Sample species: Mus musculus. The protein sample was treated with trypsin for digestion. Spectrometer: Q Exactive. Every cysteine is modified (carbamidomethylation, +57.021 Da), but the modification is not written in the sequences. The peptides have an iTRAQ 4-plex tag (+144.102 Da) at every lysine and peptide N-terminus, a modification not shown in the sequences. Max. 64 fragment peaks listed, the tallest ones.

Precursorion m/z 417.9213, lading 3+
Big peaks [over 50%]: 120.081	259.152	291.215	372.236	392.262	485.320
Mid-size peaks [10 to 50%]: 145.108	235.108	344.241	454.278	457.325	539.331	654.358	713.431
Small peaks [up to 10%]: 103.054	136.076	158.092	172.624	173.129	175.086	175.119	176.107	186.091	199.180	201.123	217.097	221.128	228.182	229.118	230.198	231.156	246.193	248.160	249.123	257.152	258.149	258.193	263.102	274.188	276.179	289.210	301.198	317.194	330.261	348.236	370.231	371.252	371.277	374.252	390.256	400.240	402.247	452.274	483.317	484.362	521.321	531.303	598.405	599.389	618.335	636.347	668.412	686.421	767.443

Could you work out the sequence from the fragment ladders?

The precursor, m/z 417.9213 with charge state 3+, has neutral mass 1250.742 Da.

Stepping through the y ions from the C-terminus, beginning from water plus a proton (19.018):
y1 291.215: +272.197 = K(+144.10)
y2 392.262: +101.047 = T
y3 539.331: +147.069 = F
y4 654.358: +115.027 = D
y5 767.443: +113.085 = L/I
MH+ - last y ion: 484.31 = an unread stretch

b ladder from the N-terminus, baseline proton = 1.007:
b1 259.152: +258.145 = N with the terminal +144.10
b2 372.236: +113.084 = L/I
b3 485.320: +113.084 = L/I
b4 598.405: +113.085 = L/I
b5 713.431: +115.026 = D
The whole peptide (MH+ - H2O) lies 520.31 above the last b ion, matching an unread stretch

The peptide in the match is NILIDFTK, at 1250.748 Da by calculation. The steps do not tell L from I, so the letters chosen there are not shown by the ladders.

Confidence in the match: 99%
Peak annotations: 120.081 -> Imm-F, 145.108 -> cleaved tag, 201.123 -> int(ID-CO), 221.128 -> int(FT-CO), 229.118 -> int(ID), 231.156 -> a1, 235.108 -> int(DF-CO), 249.123 -> int(FT), 259.152 -> b1, 263.102 -> int(DF), 274.188 -> y1-NH3, 291.215 -> y1, 344.241 -> a2, 372.236 -> b2, 374.252 -> y2-H2O, 392.262 -> y2, 457.325 -> a3, 485.320 -> b3, 521.321 -> y3-H2O, 539.331 -> y3, 598.405 -> b4, 636.347 -> y4-H2O, 654.358 -> y4, 713.431 -> b5, 767.443 -> y5